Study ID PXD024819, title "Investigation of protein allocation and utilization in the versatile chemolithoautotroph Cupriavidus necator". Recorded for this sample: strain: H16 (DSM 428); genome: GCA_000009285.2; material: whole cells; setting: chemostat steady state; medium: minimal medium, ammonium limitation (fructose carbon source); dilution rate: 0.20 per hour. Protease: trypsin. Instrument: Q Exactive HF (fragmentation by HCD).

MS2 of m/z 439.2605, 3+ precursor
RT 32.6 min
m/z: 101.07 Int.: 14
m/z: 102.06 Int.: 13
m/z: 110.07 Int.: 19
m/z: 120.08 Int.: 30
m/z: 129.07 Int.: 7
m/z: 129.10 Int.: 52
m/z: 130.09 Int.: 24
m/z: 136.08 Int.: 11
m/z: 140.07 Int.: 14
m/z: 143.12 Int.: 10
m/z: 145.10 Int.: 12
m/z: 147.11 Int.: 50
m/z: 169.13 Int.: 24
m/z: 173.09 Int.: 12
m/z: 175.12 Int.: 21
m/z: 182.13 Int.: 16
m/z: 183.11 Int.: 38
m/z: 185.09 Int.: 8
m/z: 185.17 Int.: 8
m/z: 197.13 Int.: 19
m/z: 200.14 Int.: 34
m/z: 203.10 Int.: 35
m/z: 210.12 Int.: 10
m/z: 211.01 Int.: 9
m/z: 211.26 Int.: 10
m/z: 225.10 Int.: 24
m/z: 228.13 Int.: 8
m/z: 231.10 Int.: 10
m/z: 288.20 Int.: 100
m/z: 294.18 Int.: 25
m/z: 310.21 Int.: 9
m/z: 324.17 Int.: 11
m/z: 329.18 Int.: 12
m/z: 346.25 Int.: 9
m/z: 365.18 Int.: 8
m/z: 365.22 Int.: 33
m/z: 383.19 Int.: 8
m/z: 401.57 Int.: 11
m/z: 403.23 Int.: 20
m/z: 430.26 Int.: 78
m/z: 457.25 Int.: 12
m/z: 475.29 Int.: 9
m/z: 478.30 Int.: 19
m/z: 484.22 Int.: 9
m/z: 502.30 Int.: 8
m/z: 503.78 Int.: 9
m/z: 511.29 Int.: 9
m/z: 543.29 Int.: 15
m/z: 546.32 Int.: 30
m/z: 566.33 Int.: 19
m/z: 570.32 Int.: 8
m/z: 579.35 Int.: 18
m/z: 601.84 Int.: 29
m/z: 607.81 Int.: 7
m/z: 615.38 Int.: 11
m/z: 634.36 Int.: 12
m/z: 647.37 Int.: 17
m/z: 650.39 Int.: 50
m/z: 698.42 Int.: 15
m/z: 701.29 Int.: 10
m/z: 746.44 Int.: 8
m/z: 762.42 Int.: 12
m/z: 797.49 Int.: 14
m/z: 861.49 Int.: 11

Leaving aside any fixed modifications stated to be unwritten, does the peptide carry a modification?
Yes. Modification(s): oxidation on M5.

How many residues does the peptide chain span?
It contains 12 residues.

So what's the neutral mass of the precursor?
Result 1314.760 Da; calc: (m/z − 1.00728) × 3.

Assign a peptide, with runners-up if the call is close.
IPVLM(ox)VTAEAKK
Confidence in the match: confident

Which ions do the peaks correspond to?
| m/z | ion |
|---|---|
| 102.06 | immonium E |
| 129.10 | y1-18 |
| 130.09 | y1-17 |
| 147.11 | y1 |
| 310.21 | b3 |
| 346.25 | y3 |
| 401.57 | y11^3 |
| 475.29 | y4 |
| 503.78 | y9^2 |
| 546.32 | y5 |
| 601.84 | y11^2 |
| 647.37 | y6 |
| 746.44 | y7 |